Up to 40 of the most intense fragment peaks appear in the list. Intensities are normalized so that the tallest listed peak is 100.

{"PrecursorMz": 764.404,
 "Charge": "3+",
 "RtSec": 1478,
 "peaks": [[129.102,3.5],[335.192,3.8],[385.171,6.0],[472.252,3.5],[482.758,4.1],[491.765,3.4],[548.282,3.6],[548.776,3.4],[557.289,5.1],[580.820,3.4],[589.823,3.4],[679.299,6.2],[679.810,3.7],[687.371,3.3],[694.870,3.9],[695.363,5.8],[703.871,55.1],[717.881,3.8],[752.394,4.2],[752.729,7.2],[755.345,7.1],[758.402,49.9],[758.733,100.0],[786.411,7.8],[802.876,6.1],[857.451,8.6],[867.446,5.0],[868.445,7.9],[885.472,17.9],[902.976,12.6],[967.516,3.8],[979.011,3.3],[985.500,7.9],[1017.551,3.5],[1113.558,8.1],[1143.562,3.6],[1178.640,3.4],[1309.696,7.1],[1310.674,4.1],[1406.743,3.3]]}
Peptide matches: {"QETKPSTLPPVQQANSLHTSK": 0.99}
Modified residues: none; Calculated mass: 2290.1917 Da; Matched intensity: 88%; Backbone bonds with an ion: 10 of 20
Peak identities:
335.192 → y3
472.252 → y4
786.411 → y7
857.451 → y8
985.500 → y9
1113.558 → y10
557.289 → y10++
1309.696 → y12
1406.743 → y13
703.871 → y13++
902.976 → y17++
1017.551 → y19++
885.472 → b8
491.765 → b9++
1178.640 → b11
589.823 → b11++
717.881 → b13++
979.011 → b18++
129.102 → y1-H2O
548.282 → y10-H2O++
548.776 → y10-NH3++
694.870 → y13-H2O++
695.363 → y13-NH3++
755.345 → b7-NH3
867.446 → b8-H2O
868.445 → b8-NH3
482.758 → b9-H2O++
580.820 → b11-H2O++
758.402 → precursor-H2O+++
758.733 → precursor-NH3+++

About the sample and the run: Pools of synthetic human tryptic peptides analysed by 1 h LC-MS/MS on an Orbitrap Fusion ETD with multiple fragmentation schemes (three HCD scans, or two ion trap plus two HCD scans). Conditions of this sample: run type: standard. Fragmentation was done with HCD. Sample: chemically synthesised peptides.